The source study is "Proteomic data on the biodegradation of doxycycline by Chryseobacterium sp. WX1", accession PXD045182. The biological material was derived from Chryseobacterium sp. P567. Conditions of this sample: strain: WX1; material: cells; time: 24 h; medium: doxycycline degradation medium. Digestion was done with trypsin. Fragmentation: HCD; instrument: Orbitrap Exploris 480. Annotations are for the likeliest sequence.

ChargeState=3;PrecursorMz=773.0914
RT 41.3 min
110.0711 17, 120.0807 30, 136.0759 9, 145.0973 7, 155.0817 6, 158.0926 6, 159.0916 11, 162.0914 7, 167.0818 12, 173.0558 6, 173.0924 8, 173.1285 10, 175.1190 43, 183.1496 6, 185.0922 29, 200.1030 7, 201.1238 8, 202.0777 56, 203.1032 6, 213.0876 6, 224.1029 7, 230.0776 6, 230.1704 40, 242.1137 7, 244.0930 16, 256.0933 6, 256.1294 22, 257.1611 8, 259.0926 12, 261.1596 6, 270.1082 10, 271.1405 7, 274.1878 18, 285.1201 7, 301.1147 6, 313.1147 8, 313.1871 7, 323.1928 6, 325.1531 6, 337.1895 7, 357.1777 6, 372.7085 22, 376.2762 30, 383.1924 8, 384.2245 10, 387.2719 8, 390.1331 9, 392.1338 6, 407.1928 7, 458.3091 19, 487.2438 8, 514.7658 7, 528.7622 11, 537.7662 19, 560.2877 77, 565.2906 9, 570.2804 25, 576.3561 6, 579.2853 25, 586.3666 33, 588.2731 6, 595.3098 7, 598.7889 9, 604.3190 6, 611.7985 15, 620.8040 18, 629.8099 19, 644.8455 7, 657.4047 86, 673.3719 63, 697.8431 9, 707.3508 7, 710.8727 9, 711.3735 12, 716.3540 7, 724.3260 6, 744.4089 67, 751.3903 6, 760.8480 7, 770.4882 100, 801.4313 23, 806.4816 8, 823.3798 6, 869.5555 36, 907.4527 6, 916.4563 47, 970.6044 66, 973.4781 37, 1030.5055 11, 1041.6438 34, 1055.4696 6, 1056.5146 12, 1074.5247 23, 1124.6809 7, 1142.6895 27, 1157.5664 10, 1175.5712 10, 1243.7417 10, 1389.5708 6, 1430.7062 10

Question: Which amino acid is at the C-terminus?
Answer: Arginine [R].

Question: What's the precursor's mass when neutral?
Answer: Neutral mass: 2316.252 Da; formula: (m/z − 1.00728) × 3.

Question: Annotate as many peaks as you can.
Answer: 145.0973 [TA-CO internal] | 155.0817 [TA-H2O internal] | 158.0926 [y1-NH3+] | 173.0558 [GD internal] | 173.0924 [TA internal] | 173.1285 [TV-CO internal] | 175.1190 [y1+] | 185.0922 [TT-H2O internal] | 200.1030 [AQ internal] | 201.1238 [TV internal] | 203.1032 [TT internal] | 230.0776 [ND internal] | 230.1704 [tag ion] | 244.0930 [AGD internal] | 257.1611 [y2-NH3+] | 271.1405 [AQA internal] | 274.1878 [y2+] | 301.1147 [AGDG internal] | 313.1871 [LAQ internal] | 357.1777 [DIAG internal] | 384.2245 [LAQA internal] | 387.2719 [y3+] | 458.3091 [y4+] | 560.2877 [b3+] | 586.3666 [y5+] | 657.4047 [y6+] | 673.3719 [b4+] | 744.4089 [b5+] | 770.4882 [y7+] | 801.4313 [b6+] | 869.5555 [y8+] | 916.4563 [b7+] | 970.6044 [y9+] | 973.4781 [b8+] | 1041.6438 [y10+] | 1056.5146 [b9-H2O+] | 1074.5247 [b9+] | 1124.6809 [y11-H2O+] | 1142.6895 [y11+] | 1157.5664 [b10-H2O+] | 1175.5712 [b10+] | 1243.7417 [y12+] | 1430.7062 [b13-H2O+]

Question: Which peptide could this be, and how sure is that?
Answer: (+229.16)-TNDIAGDGTTTATVLAQAIVR
Conf.: firm, 99%
Other contenders: none found